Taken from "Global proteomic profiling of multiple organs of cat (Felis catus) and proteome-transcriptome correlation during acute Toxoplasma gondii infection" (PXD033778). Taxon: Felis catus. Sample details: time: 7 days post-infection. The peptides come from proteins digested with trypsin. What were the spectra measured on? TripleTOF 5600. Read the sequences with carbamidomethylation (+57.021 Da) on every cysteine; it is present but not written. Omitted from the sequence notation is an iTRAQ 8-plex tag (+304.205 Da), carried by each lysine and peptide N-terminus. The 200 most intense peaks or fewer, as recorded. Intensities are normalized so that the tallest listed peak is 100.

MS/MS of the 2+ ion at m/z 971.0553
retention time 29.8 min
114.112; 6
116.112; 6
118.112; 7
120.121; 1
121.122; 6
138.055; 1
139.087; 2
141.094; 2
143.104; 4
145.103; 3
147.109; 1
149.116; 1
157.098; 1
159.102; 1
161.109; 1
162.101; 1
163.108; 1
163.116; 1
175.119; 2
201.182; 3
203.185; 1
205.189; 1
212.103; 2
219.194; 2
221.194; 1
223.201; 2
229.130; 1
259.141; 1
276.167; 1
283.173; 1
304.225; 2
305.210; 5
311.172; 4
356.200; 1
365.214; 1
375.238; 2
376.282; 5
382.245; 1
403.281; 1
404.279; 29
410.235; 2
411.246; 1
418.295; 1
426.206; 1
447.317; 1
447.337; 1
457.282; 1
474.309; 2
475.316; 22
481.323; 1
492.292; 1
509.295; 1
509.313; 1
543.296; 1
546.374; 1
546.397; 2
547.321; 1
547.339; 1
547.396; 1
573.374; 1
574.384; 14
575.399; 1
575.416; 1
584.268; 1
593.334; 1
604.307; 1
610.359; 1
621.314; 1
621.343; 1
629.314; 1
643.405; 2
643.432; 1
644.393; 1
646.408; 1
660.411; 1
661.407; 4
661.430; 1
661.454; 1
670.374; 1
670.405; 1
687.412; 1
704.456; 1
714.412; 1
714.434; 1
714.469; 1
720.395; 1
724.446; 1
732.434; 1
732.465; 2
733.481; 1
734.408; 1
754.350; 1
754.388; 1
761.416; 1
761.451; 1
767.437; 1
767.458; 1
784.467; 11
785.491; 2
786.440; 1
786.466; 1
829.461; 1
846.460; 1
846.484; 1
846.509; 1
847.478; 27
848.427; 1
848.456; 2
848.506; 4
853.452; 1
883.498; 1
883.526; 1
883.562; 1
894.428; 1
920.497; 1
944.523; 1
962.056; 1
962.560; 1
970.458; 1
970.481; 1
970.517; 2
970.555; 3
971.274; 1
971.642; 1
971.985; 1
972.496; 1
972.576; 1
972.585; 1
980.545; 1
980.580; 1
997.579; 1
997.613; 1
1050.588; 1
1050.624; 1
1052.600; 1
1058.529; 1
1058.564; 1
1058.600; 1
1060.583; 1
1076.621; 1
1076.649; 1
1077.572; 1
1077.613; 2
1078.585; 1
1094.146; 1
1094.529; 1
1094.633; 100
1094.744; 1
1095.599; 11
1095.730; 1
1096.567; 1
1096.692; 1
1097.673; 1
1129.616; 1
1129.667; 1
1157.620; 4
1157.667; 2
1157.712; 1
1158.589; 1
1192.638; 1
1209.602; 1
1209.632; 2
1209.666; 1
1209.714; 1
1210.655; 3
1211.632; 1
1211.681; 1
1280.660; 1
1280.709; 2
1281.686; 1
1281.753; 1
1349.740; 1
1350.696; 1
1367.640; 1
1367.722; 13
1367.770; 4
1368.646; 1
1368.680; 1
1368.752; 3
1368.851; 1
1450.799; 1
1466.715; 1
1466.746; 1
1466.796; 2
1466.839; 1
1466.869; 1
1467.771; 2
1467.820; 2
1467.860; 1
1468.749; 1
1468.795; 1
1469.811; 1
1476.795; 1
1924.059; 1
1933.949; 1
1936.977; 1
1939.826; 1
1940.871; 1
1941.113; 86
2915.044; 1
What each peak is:
114.112	reporter ion
116.112	reporter ion
118.112	reporter ion
120.121	reporter ion
121.122	reporter ion
175.119	y1
212.103	int(PN)
259.141	y2-NH3
276.167	y2
311.172	int(PNV)
375.238	y3
376.282	a1
404.279	b1
447.317	a2
457.282	y4-NH3
474.309	y4
475.316	b2
546.397	a3
547.396	a3 isotope
573.374	y5
574.384	b3
610.359	int(PNVVVT)
643.405	b4-H2O
661.407	b4
687.412	y6
714.434	b5-H2O
732.465	b5
767.437	y7-NH3
784.467	y7
829.461	b6-H2O
847.478	b6
883.526	y8
944.523	b7
962.056	prec-H2O(2+)
962.560	prec-NH3(2+)
980.545	y9-NH3
997.579	y9
1058.564	b8
1076.621	y10-H2O
1077.613	y10-NH3
1094.633	y10
1157.667	b9
1192.638	y11-NH3
1209.666	y11
1280.709	y12
1349.740	y13-H2O
1350.696	y13-NH3
1367.722	y13
1368.752	b11
1450.799	b12-NH3
1466.796	y14
1467.820	b12
1941.113	prec
Likeliest peptide: VAVSADPNVPNVVVTR, 99%
Modified residues: only the fixed ones; Bonds covered: 15 of 15; Protein: Rho GDP-dissociation inhibitor 1 (ARHGDIA, A0ABI7YR66); Residues: 115-130; Protein's organism: Felis catus; Stretches of unproven order: none